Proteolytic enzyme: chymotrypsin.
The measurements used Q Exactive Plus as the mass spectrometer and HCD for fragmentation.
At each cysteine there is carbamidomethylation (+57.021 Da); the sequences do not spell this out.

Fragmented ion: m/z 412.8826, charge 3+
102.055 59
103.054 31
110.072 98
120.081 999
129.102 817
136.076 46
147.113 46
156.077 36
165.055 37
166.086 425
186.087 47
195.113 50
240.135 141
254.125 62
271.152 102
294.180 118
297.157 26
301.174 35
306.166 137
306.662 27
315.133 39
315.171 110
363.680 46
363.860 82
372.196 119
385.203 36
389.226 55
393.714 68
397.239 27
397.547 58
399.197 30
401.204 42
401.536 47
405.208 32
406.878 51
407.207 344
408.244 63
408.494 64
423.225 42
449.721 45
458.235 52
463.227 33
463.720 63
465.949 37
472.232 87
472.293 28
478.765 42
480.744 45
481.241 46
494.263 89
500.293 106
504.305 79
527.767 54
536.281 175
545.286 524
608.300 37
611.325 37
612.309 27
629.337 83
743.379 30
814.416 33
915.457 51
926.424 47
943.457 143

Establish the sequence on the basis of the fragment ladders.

In neutral form, the 3+ precursor at m/z 412.8826 has a mass of 1235.626 Da.

y ions, from the C-terminus, starting at water plus a proton (19.018):
y1 166.086: +147.068 = F
y2 294.180: +128.094 = K
y3 423.225: +129.045 = E
y4 494.263: +71.038 = A
y5 608.300: +114.037 = N
Interval from the last y ion to the full peptide (MH+): 628.33 = a gap that this step does not resolve

b fragments, read from the N-terminus, starting with one proton (1.007):
b2 271.152: +270.145 = a gap that may be N + R (this step gives no order)
b3 372.196: +101.044 = T
b4 500.293: +128.097 = K
b5 629.337: +129.044 = E
b6 743.379: +114.042 = N
b7 814.416: +71.037 = A
b8 943.457: +129.041 = E
Interval from the last b ion to the full peptide (MH+ less H2O): 275.17 = a gap that may be F + K (this step gives no order)

Putting the steps together: (270.145 Da)TKENAEKF. This is not a full sequence.

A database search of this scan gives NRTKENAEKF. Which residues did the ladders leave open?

Gap 270.145 -> NR (270.144)
The peptide's calculated mass is 1235.626 Da.

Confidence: 99%
Fragment matches: {"166.086": "y1", "294.180": "y2", "423.225": "y3", "494.263": "y4", "608.300": "y5", "271.152": "b2", "372.196": "b3", "500.293": "b4", "629.337": "b5", "315.171": "b5++", "743.379": "b6", "814.416": "b7", "943.457": "b8", "472.232": "b8++", "536.281": "b9++", "405.208": "y3-H2O", "254.125": "b2-NH3", "611.325": "b5-H2O", "612.309": "b5-NH3", "306.166": "b5-H2O++", "306.662": "b5-NH3++", "363.680": "b6-NH3++", "399.197": "b7-NH3++", "926.424": "b8-NH3", "463.227": "b8-H2O++", "463.720": "b8-NH3++", "527.767": "b9-NH3++", "915.457": "a8", "406.878": "precursor-H2O+++", "407.207": "precursor-NH3+++", "186.087": "NA internal", "102.055": "imm(E)", "120.081": "imm(F)"}